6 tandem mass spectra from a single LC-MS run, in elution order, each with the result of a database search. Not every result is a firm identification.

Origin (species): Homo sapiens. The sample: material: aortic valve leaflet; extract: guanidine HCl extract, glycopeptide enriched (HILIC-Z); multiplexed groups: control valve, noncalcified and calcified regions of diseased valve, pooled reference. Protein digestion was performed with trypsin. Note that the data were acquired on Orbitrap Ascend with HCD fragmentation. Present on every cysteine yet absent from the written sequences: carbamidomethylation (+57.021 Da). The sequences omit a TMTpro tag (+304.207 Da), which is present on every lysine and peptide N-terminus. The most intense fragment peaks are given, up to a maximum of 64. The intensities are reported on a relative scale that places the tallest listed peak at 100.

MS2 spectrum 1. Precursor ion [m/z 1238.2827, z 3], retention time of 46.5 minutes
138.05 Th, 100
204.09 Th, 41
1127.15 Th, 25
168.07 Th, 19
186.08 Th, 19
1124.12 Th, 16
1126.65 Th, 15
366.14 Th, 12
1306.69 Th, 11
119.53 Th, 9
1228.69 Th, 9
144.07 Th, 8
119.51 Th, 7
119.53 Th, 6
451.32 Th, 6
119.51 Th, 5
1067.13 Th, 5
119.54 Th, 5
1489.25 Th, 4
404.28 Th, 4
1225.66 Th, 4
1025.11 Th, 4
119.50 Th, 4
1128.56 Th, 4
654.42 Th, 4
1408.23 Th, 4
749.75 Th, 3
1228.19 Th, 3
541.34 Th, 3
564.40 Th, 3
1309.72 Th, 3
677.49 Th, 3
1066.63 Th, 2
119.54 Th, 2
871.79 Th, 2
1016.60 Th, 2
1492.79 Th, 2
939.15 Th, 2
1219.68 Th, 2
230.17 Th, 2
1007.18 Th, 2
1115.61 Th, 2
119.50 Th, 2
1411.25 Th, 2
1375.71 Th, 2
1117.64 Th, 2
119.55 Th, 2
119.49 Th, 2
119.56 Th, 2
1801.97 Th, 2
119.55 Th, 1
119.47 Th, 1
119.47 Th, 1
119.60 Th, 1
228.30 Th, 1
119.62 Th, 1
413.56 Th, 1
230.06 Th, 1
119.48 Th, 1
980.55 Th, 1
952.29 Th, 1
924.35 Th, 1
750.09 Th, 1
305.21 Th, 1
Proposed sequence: VHIN[Glycan:HexNAc5Hex4]TTSDSILLK, probability 0.90
Measured neutral mass: 3711.826 Da; Residues whose order the peaks leave open: N4-I10
Marked peaks:
138.05 Th, 100 [HexNAc fragment]
204.09 Th, 41 [HexNAc]
1127.15 Th, 25 [Y1^2 iso1]
168.07 Th, 19 [HexNAc-2H2O]
186.08 Th, 19 [HexNAc-H2O]
1124.12 Th, 16 [?]
1126.65 Th, 15 [Y1^2]
366.14 Th, 12 [HexHexNAc]
1306.69 Th, 11 [?]
119.53 Th, 9 [?]
1228.69 Th, 9 [Y2^2 iso1]
144.07 Th, 8 [HexNAc fragment]
119.51 Th, 7 [?]
119.53 Th, 6 [?]
451.32 Th, 6 [y1]
119.51 Th, 5 [?]
1067.13 Th, 5 [?]
119.54 Th, 5 [?]
1489.25 Th, 4 [?]
404.28 Th, 4 [b1]
1225.66 Th, 4 [?]
1025.11 Th, 4 [Y0^2]
119.50 Th, 4 [?]
1128.56 Th, 4 [?]
654.42 Th, 4 [b3]
1408.23 Th, 4 [?]
749.75 Th, 3 [?]
1228.19 Th, 3 [Y2^2]
541.34 Th, 3 [b2]
564.40 Th, 3 [y2]
1309.72 Th, 3 [?]
677.49 Th, 3 [y3]
1066.63 Th, 2 [?]
119.54 Th, 2 [?]
871.79 Th, 2 [?]
1016.60 Th, 2 [?]
1492.79 Th, 2 [?]
939.15 Th, 2 [?]
1219.68 Th, 2 [?]
230.17 Th, 2 [?]
1007.18 Th, 2 [?]
1115.61 Th, 2 [?]
119.50 Th, 2 [?]
1411.25 Th, 2 [?]
1375.71 Th, 2 [?]
1117.64 Th, 2 [?]
119.55 Th, 2 [?]
119.49 Th, 2 [?]
119.56 Th, 2 [?]
1801.97 Th, 2 [?]
119.55 Th, 1 [?]
119.47 Th, 1 [?]
119.47 Th, 1 [?]
119.60 Th, 1 [?]
228.30 Th, 1 [?]
119.62 Th, 1 [?]
413.56 Th, 1 [?]
230.06 Th, 1 [?]
119.48 Th, 1 [?]
980.55 Th, 1 [?]
952.29 Th, 1 [?]
924.35 Th, 1 [?]
750.09 Th, 1 [?]
305.21 Th, 1 [intact tag]

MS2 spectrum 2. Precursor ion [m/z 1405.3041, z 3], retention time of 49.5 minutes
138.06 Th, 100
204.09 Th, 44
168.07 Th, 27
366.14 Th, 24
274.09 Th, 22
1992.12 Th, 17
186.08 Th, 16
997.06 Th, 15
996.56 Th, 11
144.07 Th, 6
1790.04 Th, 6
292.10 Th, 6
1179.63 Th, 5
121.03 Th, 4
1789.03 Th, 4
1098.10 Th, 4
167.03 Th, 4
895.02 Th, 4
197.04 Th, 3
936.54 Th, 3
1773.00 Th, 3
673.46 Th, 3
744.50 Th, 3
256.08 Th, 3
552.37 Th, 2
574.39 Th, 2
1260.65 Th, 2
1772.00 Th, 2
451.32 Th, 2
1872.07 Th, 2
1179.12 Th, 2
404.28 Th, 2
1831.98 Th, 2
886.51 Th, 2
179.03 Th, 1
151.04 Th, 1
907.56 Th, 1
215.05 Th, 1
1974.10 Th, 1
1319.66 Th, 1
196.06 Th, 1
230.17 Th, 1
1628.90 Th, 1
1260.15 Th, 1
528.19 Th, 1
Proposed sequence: VGLVAYSNETK carrying about 2425 Da of N-glycan of unsettled composition, probability 0.90
Measured neutral mass: 4212.890 Da
Marked peaks:
138.06 Th, 100 [HexNAc fragment]
204.09 Th, 44 [HexNAc]
168.07 Th, 27 [HexNAc-2H2O]
366.14 Th, 24 [HexHexNAc]
274.09 Th, 22 [NeuAc-H2O]
1992.12 Th, 17 [Y1]
186.08 Th, 16 [HexNAc-H2O]
997.06 Th, 15 [Y1^2 iso1]
996.56 Th, 11 [Y1^2]
144.07 Th, 6 [HexNAc fragment]
1790.04 Th, 6 [Y0 iso1]
292.10 Th, 6 [NeuAc]
1179.63 Th, 5 [?]
121.03 Th, 4 [?]
1789.03 Th, 4 [Y0]
1098.10 Th, 4 [Y2^2]
167.03 Th, 4 [?]
895.02 Th, 4 [Y0^2]
197.04 Th, 3 [?]
936.54 Th, 3 [?]
1773.00 Th, 3 [?]
673.46 Th, 3 [b4]
744.50 Th, 3 [b5]
256.08 Th, 3 [?]
552.37 Th, 2 [y2]
574.39 Th, 2 [b3]
1260.65 Th, 2 [Y4^2 iso1]
1772.00 Th, 2 [?]
451.32 Th, 2 [y1]
1872.07 Th, 2 [?]
1179.12 Th, 2 [Y3^2]
404.28 Th, 2 [b1]
1831.98 Th, 2 [?]
886.51 Th, 2 [?]
179.03 Th, 1 [?]
151.04 Th, 1 [?]
907.56 Th, 1 [b6]
215.05 Th, 1 [?]
1974.10 Th, 1 [?]
1319.66 Th, 1 [?]
196.06 Th, 1 [?]
230.17 Th, 1 [?]
1628.90 Th, 1 [?]
1260.15 Th, 1 [Y4^2]
528.19 Th, 1 [Hex2HexNAc]

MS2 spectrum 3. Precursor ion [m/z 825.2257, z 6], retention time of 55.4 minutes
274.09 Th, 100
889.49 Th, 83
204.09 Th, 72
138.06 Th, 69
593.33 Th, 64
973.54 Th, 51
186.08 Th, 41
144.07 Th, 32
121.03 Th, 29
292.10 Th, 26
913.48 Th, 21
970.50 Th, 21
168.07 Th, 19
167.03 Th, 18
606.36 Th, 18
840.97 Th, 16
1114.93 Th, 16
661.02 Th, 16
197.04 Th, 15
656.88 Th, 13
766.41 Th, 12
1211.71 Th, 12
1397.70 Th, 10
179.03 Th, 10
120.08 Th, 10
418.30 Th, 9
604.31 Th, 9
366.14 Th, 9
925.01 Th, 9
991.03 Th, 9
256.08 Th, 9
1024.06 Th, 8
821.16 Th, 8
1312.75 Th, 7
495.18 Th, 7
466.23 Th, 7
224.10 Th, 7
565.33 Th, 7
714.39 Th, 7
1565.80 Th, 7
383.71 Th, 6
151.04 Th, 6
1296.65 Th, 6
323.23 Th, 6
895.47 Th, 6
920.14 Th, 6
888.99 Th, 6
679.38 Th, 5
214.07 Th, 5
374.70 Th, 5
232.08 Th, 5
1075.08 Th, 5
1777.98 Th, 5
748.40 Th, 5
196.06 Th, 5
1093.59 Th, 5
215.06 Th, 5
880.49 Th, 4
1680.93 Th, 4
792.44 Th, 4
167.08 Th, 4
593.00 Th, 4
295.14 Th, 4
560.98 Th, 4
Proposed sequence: IM[Oxidation]NSFGPSAATPAPPGVDTPPPSRPEK + O-linked sugar of composition HexNAc2Hex2NeuAc3 (+1603.551 Da) (site open), probability 0.90
Measured neutral mass: 4945.311 Da
Marked peaks:
274.09 Th, 100 [NeuAc-H2O]
889.49 Th, 83 [y14^2]
204.09 Th, 72 [HexNAc]
138.06 Th, 69 [HexNAc fragment]
593.33 Th, 64 [y14^3]
973.54 Th, 51 [y16^2]
186.08 Th, 41 [HexNAc-H2O]
144.07 Th, 32 [HexNAc fragment]
121.03 Th, 29 [?]
292.10 Th, 26 [NeuAc]
913.48 Th, 21 [b5]
970.50 Th, 21 [b6]
168.07 Th, 19 [HexNAc-2H2O]
167.03 Th, 18 [?]
606.36 Th, 18 [y8^2]
840.97 Th, 16 [y13^2]
1114.93 Th, 16 [Y0^3]
661.02 Th, 16 [?]
197.04 Th, 15 [?]
656.88 Th, 13 [y9^2]
766.41 Th, 12 [b4]
1211.71 Th, 12 [y8]
1397.70 Th, 10 [b11]
179.03 Th, 10 [?]
120.08 Th, 10 [immonium F]
418.30 Th, 9 [b1]
604.31 Th, 9 [?]
366.14 Th, 9 [HexHexNAc]
925.01 Th, 9 [y15^2]
991.03 Th, 9 [?]
256.08 Th, 9 [?]
1024.06 Th, 8 [y17^2]
821.16 Th, 8 [?]
1312.75 Th, 7 [y9]
495.18 Th, 7 [?]
466.23 Th, 7 [int PPGVD]
224.10 Th, 7 [?]
565.33 Th, 7 [b2]
714.39 Th, 7 [y10^2]
1565.80 Th, 7 [b13]
383.71 Th, 6 [?]
151.04 Th, 6 [?]
1296.65 Th, 6 [b10]
323.23 Th, 6 [?]
895.47 Th, 6 [b5-H2O]
920.14 Th, 6 [?]
888.99 Th, 6 [?]
679.38 Th, 5 [b3]
214.07 Th, 5 [?]
374.70 Th, 5 [?]
232.08 Th, 5 [?]
1075.08 Th, 5 [?]
1777.98 Th, 5 [y14]
748.40 Th, 5 [b4-H2O]
196.06 Th, 5 [?]
1093.59 Th, 5 [?]
215.06 Th, 5 [?]
880.49 Th, 4 [y14-H2O^2]
1680.93 Th, 4 [y13]
792.44 Th, 4 [y12^2]
167.08 Th, 4 [?]
593.00 Th, 4 [?]
295.14 Th, 4 [?]
560.98 Th, 4 [y13^3]

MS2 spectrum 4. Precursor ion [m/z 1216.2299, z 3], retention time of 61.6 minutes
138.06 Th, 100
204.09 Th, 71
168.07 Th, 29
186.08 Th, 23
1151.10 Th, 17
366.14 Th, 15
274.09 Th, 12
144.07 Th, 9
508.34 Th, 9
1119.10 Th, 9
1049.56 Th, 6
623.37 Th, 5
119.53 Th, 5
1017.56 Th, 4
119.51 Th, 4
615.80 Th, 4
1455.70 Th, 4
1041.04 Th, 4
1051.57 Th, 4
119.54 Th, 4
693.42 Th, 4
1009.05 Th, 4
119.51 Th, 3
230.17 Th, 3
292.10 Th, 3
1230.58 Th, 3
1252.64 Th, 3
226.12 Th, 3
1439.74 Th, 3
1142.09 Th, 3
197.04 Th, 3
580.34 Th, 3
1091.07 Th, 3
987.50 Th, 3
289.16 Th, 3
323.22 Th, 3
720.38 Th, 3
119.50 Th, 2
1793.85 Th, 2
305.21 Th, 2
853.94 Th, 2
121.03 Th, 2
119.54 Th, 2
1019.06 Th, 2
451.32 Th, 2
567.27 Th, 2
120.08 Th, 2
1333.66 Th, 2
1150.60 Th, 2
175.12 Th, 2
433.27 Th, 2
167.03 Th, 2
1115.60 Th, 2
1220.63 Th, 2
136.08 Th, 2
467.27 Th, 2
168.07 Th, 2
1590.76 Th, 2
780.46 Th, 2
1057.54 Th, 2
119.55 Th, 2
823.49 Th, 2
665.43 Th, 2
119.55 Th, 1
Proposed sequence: GAFISN[Glycan:HexNAc3Hex4NeuAc1]FSM[Oxidation]TVDGK, probability 0.90
Measured neutral mass: 3645.668 Da; Residues whose order the peaks leave open: G1-A2, N6-F7, S8-M9, T10-V11
Marked peaks:
138.06 Th, 100 [HexNAc fragment]
204.09 Th, 71 [HexNAc]
168.07 Th, 29 [HexNAc-2H2O]
186.08 Th, 23 [HexNAc-H2O]
1151.10 Th, 17 [Y1^2]
366.14 Th, 15 [HexHexNAc]
274.09 Th, 12 [NeuAc-H2O]
144.07 Th, 9 [HexNAc fragment]
508.34 Th, 9 [y2]
1119.10 Th, 9 [?]
1049.56 Th, 6 [Y0^2]
623.37 Th, 5 [y3]
119.53 Th, 5 [?]
1017.56 Th, 4 [?]
119.51 Th, 4 [?]
615.80 Th, 4 [?]
1455.70 Th, 4 [?]
1041.04 Th, 4 [?]
1051.57 Th, 4 [?]
119.54 Th, 4 [?]
693.42 Th, 4 [b4]
1009.05 Th, 4 [?]
119.51 Th, 3 [?]
230.17 Th, 3 [?]
292.10 Th, 3 [NeuAc]
1230.58 Th, 3 [?]
1252.64 Th, 3 [Y2^2]
226.12 Th, 3 [?]
1439.74 Th, 3 [?]
1142.09 Th, 3 [?]
197.04 Th, 3 [?]
580.34 Th, 3 [b3]
1091.07 Th, 3 [?]
987.50 Th, 3 [?]
289.16 Th, 3 [?]
323.22 Th, 3 [?]
720.38 Th, 3 [?]
119.50 Th, 2 [?]
1793.85 Th, 2 [?]
305.21 Th, 2 [intact tag]
853.94 Th, 2 [?]
121.03 Th, 2 [?]
119.54 Th, 2 [?]
1019.06 Th, 2 [?]
451.32 Th, 2 [y1]
567.27 Th, 2 [?]
120.08 Th, 2 [immonium F]
1333.66 Th, 2 [Y3^2]
1150.60 Th, 2 [?]
175.12 Th, 2 [?]
433.27 Th, 2 [b2]
167.03 Th, 2 [?]
1115.60 Th, 2 [?]
1220.63 Th, 2 [?]
136.08 Th, 2 [?]
467.27 Th, 2 [?]
168.07 Th, 2 [?]
1590.76 Th, 2 [b12]
780.46 Th, 2 [b5]
1057.54 Th, 2 [y7]
119.55 Th, 2 [?]
823.49 Th, 2 [y5]
665.43 Th, 2 [a4]
119.55 Th, 1 [?]

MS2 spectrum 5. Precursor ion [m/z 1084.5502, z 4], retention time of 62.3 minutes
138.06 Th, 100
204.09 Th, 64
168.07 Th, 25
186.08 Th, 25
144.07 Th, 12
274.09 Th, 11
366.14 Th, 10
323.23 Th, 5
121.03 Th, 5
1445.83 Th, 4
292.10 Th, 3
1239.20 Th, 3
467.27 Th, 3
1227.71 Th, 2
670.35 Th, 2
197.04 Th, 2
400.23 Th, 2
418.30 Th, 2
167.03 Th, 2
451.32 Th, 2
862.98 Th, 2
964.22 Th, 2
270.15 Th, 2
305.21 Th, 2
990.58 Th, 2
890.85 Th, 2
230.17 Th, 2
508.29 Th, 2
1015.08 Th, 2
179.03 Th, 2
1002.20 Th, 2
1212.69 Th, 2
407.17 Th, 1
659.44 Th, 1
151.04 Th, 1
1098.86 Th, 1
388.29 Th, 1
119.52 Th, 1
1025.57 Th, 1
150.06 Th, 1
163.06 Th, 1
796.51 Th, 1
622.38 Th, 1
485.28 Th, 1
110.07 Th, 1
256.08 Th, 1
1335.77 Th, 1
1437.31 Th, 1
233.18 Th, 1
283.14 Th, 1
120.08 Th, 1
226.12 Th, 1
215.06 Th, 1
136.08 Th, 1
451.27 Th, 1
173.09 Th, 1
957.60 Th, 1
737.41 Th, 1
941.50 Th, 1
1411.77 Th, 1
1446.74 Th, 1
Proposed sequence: no confident match
Measured neutral mass: 4334.172 Da

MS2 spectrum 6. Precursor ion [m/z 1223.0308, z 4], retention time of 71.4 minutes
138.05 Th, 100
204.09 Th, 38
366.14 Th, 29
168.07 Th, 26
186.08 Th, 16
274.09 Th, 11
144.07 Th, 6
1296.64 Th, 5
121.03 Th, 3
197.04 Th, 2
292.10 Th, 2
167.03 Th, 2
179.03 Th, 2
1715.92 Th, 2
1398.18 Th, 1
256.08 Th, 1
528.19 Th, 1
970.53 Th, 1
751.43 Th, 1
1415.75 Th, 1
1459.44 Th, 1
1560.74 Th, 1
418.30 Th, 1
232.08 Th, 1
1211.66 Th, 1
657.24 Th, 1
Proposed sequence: LDAFFALEGFPTEPNSSSR, glycosylated (about 2499 Da of glycan, composition uncertain), taking the precursor as the M+1 isotope peak, probability 0.90
Measured neutral mass: 4888.094 Da
Marked peaks:
138.05 Th, 100 [HexNAc fragment]
204.09 Th, 38 [HexNAc]
366.14 Th, 29 [HexHexNAc]
168.07 Th, 26 [HexNAc-2H2O]
186.08 Th, 16 [HexNAc-H2O]
274.09 Th, 11 [?]
144.07 Th, 6 [HexNAc fragment]
1296.64 Th, 5 [Y1^2]
121.03 Th, 3 [?]
197.04 Th, 2 [?]
292.10 Th, 2 [?]
167.03 Th, 2 [?]
179.03 Th, 2 [?]
1715.92 Th, 2 [?]
1398.18 Th, 1 [Y2^2]
256.08 Th, 1 [?]
528.19 Th, 1 [Hex2HexNAc]
970.53 Th, 1 [?]
751.43 Th, 1 [b4]
1415.75 Th, 1 [b10]
1459.44 Th, 1 [?]
1560.74 Th, 1 [?]
418.30 Th, 1 [b1]
232.08 Th, 1 [?]
1211.66 Th, 1 [b8]
657.24 Th, 1 [?]